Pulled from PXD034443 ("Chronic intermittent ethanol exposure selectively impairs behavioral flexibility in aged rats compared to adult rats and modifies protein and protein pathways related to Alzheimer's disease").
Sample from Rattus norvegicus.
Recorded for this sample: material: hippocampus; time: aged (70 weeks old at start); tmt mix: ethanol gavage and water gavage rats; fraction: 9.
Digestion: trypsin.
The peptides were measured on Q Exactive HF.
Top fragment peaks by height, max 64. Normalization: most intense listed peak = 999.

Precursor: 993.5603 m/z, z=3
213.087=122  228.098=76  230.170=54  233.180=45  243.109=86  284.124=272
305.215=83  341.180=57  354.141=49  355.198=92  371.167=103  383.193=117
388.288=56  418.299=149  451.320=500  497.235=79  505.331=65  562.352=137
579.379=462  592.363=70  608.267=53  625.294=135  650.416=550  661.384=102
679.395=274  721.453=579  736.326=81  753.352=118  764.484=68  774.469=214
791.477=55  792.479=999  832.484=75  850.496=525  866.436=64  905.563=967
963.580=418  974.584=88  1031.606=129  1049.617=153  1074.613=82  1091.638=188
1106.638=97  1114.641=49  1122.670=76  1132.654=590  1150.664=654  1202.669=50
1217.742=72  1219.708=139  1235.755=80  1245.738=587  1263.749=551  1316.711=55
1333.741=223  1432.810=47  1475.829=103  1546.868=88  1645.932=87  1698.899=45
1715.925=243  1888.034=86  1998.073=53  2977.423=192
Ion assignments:
  451.320 y1 +K(+304.21)
  579.379 y2 +Q
  650.416 y3 +A
  721.453 y4 +A
  850.496 y5 +E
  963.580 y6 +L
  1091.638 y7 +Q
  1219.708 y8 +Q
  1333.741 y9 +N
  1432.810 y10 +V
  1715.925 y13 +PDA
  418.299 b1 +(+304.21)-L
  505.331 b2 +S
  592.363 b3 +S
  679.395 b4 +S
  792.479 b5 +L
  905.563 b6 +I
  1049.617 b8 +SG
  1150.664 b9 +T
  1263.749 b10 +L
  1475.829 b12 +PD
  1546.868 b13 +A
  1645.932 b14 +V
  1888.034 b16 +NQ
  562.352 y2-NH3
  832.484 y5-H2O
  1074.613 y7-NH3
  1202.669 y8-NH3
  1316.711 y9-NH3
  1698.899 y13-NH3
  661.384 b4-H2O
  774.469 b5-H2O
  974.584 b7-H2O
  1031.606 b8-H2O
  1132.654 b9-H2O
  1245.738 b10-H2O
  1998.073 b17-H2O
  764.484 a5
  1122.670 a9
  1235.755 a10
  213.087 int. PD
  243.109 int. NQ
  284.124 int. PDA
  371.167 int. NQQ
  383.193 int. PDAV
  497.235 int. PDAVN
  625.294 int. PDAVNQ
  305.215 intact tag
Possible sequences:
  (+304.21)-LSSSLISGTLPDAVNQQLEAAQK(+304.21) [99%]
Mods: a TMTpro tag on the N-terminus and a TMTpro tag on K23; Calculated mass: 2977.6581 Da; Error: +0.3 ppm; Bonds covered: 20 of 22; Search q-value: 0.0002; Precursor neutral mass: 2977.659 Da; Residues whose order the peaks leave open: S7-G8, P11-D12